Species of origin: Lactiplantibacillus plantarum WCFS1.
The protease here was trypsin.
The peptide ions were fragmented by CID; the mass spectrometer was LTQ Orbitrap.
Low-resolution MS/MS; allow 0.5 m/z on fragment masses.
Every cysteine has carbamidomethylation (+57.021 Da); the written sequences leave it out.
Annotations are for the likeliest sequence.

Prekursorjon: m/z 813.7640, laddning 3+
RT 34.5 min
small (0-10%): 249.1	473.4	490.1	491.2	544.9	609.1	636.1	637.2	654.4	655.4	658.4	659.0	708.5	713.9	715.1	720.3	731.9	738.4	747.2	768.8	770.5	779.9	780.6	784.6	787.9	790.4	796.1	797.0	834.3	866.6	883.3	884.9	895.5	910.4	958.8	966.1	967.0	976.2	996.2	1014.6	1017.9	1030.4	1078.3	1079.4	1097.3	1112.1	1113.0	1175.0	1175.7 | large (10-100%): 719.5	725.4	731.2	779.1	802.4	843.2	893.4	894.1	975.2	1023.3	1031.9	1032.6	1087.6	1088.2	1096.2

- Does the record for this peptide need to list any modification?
  No, none.

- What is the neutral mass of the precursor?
  2438.270 Da, the result of (m/z minus 1.00728) times 3.

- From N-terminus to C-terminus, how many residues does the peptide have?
  22 residues.

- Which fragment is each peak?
  b2 249.1; y11(2+) 544.9; y12(2+) 609.1; b5 654.4; b5+i 655.4; y13(2+) 658.4; y14(2+) 715.1; y20(3+) 731.2; y15(2+) 779.1; b14-H2O(2+) 802.4; y16(2+) 843.2; y17(2+) 893.4; y18(2+) 975.2; y19-H2O(2+) 1023.3; y19(2+) 1031.9; y20(2+) 1096.2

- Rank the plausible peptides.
  TFQNYTQQLVQAAQAGNKSTIK (very high)

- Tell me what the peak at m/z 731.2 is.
  The peak at m/z 731.2 is the ion y20(3+), which here means the last 20 residues (QNYTQQLVQAAQAGNKSTIK), charge 3+.

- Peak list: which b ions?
  b2 and b5.

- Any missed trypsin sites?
  1 in total, after K18.